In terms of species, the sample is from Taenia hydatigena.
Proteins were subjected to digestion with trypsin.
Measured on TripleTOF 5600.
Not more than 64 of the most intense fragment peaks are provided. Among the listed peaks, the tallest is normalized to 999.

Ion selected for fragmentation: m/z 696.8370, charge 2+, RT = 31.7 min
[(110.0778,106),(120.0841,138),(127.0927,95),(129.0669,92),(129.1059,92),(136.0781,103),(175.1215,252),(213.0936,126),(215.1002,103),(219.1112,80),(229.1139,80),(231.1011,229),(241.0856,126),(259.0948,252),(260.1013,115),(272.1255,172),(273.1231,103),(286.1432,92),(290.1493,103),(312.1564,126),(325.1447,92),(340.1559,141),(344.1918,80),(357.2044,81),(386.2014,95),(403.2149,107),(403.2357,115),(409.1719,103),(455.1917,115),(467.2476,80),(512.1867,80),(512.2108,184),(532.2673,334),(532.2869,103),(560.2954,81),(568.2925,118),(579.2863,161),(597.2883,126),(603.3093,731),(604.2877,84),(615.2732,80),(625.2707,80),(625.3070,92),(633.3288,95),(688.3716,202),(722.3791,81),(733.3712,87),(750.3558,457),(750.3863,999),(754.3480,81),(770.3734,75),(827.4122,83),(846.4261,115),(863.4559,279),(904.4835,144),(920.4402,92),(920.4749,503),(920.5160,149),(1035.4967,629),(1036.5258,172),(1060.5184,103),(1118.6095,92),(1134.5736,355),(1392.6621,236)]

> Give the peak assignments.
y_6 (750.3863) | y_5 (603.3093) | y_9 (1035.4967) | y_8 (920.4749) | y_10 (1134.5736) | y_4 (532.2673) | y_7 (863.4559) | y_1 (175.1215) | b_2 (259.0948) | parent (1392.6621) | a_2 (231.1011) | internal VDG (272.1255) | b_3-H2O (340.1559) | b_2-H2O (241.0856) | y_3 (403.2357) | y_7-NH3 (846.4261) | y_2-NH3 (273.1231) | y_2 (290.1493) | y_3-NH3 (386.2014) | internal FA (219.1112) | b_6-H2O (625.2707)

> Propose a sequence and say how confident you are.
EEVDGLFAEIDR (0.99)

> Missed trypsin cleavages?
It has none.